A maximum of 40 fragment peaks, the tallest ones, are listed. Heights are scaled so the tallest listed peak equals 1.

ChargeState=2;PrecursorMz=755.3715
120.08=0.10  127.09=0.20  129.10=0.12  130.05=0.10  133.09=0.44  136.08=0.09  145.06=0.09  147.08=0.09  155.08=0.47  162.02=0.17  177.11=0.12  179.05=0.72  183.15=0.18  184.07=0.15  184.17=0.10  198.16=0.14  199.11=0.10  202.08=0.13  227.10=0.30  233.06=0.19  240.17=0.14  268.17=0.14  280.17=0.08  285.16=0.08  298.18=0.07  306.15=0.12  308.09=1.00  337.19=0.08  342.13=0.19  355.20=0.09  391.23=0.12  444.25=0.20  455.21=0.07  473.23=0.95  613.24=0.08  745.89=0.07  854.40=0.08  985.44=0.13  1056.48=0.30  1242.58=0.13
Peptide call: GPISVAMDASHPSLQ
Match probability: 0.99
Could also be: none found
PTMs: none
Elemental formula: C64H104N18O22S
Cleavages seen: 8 of 14
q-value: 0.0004
From protein: Procathepsin L (Ctsl, P06797)
Residues: 243-257
Residues the ladder does not order: G1-P2, D8-H11, P12-L14
Peaks accounted for:
a2 127.09
y1-NH3 130.05
y1 147.08
b2 155.08
a3 240.17
b3 268.17
int(PIS-H2O) 280.17
int(PIS) 298.18
b4-H2O 337.19
b4 355.20
y4 444.25
y8 854.40
y9 985.44
y10 1056.48
y12 1242.58

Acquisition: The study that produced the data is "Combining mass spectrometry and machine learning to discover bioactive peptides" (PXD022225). Sample species: Mus musculus. No protease was added before measurement. Fragmentation was carried out by HCD.